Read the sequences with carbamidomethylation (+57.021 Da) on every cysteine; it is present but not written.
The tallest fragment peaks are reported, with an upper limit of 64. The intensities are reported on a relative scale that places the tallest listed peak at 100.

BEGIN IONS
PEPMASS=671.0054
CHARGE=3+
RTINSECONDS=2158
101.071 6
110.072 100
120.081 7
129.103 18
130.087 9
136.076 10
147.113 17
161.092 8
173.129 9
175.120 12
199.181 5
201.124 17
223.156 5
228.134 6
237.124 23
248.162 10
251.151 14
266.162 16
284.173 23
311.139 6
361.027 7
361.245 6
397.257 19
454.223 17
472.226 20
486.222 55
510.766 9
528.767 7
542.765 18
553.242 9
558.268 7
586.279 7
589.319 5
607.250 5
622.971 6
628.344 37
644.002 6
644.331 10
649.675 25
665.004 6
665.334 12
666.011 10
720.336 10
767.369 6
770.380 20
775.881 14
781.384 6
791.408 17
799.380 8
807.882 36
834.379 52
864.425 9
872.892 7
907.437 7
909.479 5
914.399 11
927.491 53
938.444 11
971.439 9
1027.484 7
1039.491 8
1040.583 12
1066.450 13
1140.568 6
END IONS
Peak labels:
* 147.113 = y1 +K
* 284.173 = y2 +H
* 397.257 = y3 +I
* 927.491 = y8
* 1040.583 = y9 +I
* 589.319 = y10++ +H
* 607.250 = b5
* 720.336 = b6 +I
* 834.379 = b7 +N
* 971.439 = b8 +H
* 486.222 = b8++
* 542.765 = b9++ +I
* 586.279 = b10++ +S
* 807.882 = b14++
* 864.425 = b15++ +I
* 129.103 = y1-H2O
* 130.087 = y1-NH3
* 266.162 = y2-H2O
* 909.479 = y8-H2O
* 770.380 = b7-CH4SO
* 907.437 = b8-CH4SO
* 649.675 = precursor-CH4SO+++
* 665.004 = precursor-H2O+++
* 665.334 = precursor-NH3+++
* 173.129 = internal-SI-CO
* 201.124 = internal-SI
* 223.156 = internal-HI-CO
* 228.134 = internal-IN
* 251.151 = internal-HI
* 101.071 = immonium Q
* 110.072 = immonium H
Leading candidate: RM[Oxidation]ESSINHISQTVDIHK (prob. 0.99)
Modified residues: oxidation on M2; Formula: C83H139N27O29S; Theoretical neutral mass: 2009.9953 Da; Precursor mass error: -0.4 ppm; Explained intensity: 64%; Bond coverage: 9 of 16; Neutral mass: 2009.994 Da; Order not shown by the fragments: R1-S5, Q11-D14

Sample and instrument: The origin of the sample is Homo sapiens. The sample: material: bladder tissue; method: LC-MS/MS, Q Exactive HF. Protease used: trypsin. The method of fragmentation was HCD.